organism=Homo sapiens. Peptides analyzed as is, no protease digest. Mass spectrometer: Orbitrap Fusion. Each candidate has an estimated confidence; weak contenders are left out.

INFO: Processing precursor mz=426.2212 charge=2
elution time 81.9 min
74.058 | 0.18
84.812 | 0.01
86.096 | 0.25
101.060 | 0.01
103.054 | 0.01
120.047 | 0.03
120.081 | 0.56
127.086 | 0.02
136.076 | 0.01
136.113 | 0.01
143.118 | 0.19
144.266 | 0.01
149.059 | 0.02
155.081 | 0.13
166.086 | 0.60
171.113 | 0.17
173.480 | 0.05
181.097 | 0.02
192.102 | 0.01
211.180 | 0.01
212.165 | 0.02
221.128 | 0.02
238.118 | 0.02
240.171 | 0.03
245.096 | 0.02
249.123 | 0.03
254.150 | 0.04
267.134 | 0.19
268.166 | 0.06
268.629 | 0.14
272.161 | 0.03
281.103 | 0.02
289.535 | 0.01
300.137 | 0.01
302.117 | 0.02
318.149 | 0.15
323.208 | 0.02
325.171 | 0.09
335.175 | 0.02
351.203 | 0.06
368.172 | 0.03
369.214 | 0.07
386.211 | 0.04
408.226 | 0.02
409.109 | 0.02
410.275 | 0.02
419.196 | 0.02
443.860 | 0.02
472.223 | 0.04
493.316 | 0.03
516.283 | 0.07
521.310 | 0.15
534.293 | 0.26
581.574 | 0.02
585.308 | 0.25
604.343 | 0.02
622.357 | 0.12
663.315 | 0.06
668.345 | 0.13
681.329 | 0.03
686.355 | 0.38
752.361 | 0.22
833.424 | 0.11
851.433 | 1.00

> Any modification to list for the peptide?
Yes - oxidation on M3.

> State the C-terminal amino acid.
Phenylalanine, i.e. F.

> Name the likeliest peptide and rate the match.
GLM(ox)PGLTF
Probability correct: 99%
Runners-up: nothing close

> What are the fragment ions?
86.096 -> L/I immonium, 120.081 -> F immonium, 127.086 -> internal PG-CO, 143.118 -> a2, 155.081 -> internal PG, 166.086 -> y1, 171.113 -> b2, 245.096 -> internal M(ox)P, 249.123 -> y2-H2O, 254.150 -> b3-CH4SO, 267.134 -> y2, 268.166 -> internal PGL, 272.161 -> internal GLT, 300.137 -> b3-H2O, 302.117 -> internal M(ox)PG, 318.149 -> b3, 351.203 -> b4-CH4SO, 369.214 -> internal PGLT, 408.226 -> b5-CH4SO, 472.223 -> b5, 516.283 -> y5-H2O, 521.310 -> b6-CH4SO, 534.293 -> y5, 585.308 -> b6, 622.357 -> b7-CH4SO, 663.315 -> y6-H2O, 668.345 -> b7-H2O, 681.329 -> y6, 686.355 -> b7, 851.433 -> precursor

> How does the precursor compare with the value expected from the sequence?
A theoretical m/z of 426.2202 puts the error at +2.3 ppm.

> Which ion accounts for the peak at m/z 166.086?
The signal at m/z 166.086 corresponds to y1, namely the last residue (F), charge 1+.

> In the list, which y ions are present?
y1, y2, y5 and y6.